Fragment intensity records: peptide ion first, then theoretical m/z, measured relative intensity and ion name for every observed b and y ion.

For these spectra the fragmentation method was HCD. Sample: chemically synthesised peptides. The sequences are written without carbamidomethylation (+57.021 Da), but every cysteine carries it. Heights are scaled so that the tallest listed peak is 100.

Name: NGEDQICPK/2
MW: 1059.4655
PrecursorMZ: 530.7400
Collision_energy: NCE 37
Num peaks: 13
147.113 18 y1
172.072 31 b2
244.166 100 y2
301.114 19 b3
323.173 1 y5^2
404.196 90 y3
416.141 5 b4
517.280 33 y4
544.200 1 b5
645.339 18 y5
760.366 49 y6
889.408 11 y7
946.430 13 y8

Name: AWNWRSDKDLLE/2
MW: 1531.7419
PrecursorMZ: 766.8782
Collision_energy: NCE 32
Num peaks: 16
148.060 16 y1
258.124 43 b2
261.145 35 y2
372.167 7 b3
580.268 100 b9^2
636.810 54 b10^2
638.320 6 y10^2
693.352 18 b11^2
714.347 13 b5
916.406 33 b7
975.511 7 y8
1044.501 22 b8
1159.528 69 b9
1161.590 8 y9
1272.612 23 b10
1275.633 16 y10

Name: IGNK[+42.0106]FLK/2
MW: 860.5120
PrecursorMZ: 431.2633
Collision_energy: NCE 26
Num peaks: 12
147.113 17 y1
171.113 16 b2
260.197 8 y2
285.156 4 b3
346.211 3 y5^2
407.265 10 y3
455.261 3 b4
577.371 14 y4
602.330 7 b5
691.414 21 y5
715.414 3 b6
748.435 100 y6

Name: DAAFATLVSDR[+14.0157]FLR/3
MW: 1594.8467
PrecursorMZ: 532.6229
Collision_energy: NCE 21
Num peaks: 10
187.071 40 b2
258.108 32 b3
405.177 7 b4
453.761 5 y7^2
476.214 4 b5
510.303 6 y8^2
560.827 33 y9^2
596.346 76 y10^2
669.880 100 y11^2
705.399 89 y12^2